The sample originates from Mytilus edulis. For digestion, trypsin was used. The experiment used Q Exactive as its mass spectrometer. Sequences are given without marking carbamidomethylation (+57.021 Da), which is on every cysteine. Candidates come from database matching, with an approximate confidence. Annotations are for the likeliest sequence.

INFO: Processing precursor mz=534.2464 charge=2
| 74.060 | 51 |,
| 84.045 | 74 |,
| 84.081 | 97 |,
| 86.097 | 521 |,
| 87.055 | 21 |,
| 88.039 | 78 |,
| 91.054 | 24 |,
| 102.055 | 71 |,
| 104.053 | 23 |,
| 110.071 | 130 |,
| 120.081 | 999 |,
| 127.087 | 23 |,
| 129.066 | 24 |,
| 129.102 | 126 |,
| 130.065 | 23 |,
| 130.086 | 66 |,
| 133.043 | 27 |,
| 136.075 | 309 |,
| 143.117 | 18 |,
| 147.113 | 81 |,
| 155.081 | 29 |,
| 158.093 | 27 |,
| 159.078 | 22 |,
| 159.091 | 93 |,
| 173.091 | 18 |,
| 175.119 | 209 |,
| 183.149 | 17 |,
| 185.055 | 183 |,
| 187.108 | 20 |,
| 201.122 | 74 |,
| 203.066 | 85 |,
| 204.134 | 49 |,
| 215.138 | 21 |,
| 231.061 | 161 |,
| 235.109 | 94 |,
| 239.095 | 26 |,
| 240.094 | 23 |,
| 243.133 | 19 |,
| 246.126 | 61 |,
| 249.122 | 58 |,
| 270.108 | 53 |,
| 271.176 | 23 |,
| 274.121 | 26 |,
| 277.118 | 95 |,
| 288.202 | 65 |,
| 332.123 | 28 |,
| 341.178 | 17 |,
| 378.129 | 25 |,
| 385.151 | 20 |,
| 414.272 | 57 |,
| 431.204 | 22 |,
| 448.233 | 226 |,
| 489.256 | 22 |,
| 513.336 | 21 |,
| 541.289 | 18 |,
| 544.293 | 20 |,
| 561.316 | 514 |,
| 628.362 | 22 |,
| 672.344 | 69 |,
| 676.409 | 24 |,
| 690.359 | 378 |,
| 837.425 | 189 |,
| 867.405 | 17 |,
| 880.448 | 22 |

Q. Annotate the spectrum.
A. 84.045 [imm E-H2O]; 86.097 [imm L/I]; 88.039 [a1]; 102.055 [imm E]; 120.081 [imm F]; 133.043 [imm C(cam)]; 158.093 [y1-NH3]; 175.119 [y1]; 203.066 [a2]; 215.138 [internal EL-CO]; 231.061 [b2]; 243.133 [internal EL]; 246.126 [internal LC-CO]; 249.122 [internal FE-CO]; 271.176 [y2-NH3]; 274.121 [internal LC]; 277.118 [internal FE]; 288.202 [y2]; 378.129 [b3]; 431.204 [y3-NH3]; 448.233 [y3]; 544.293 [y4-NH3]; 561.316 [y4]; 672.344 [y5-H2O]; 690.359 [y5]; 837.425 [y6]

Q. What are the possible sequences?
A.
1) DDFELCLR, almost certain

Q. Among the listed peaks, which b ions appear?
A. b2 and b3.

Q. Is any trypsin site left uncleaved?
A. It has none.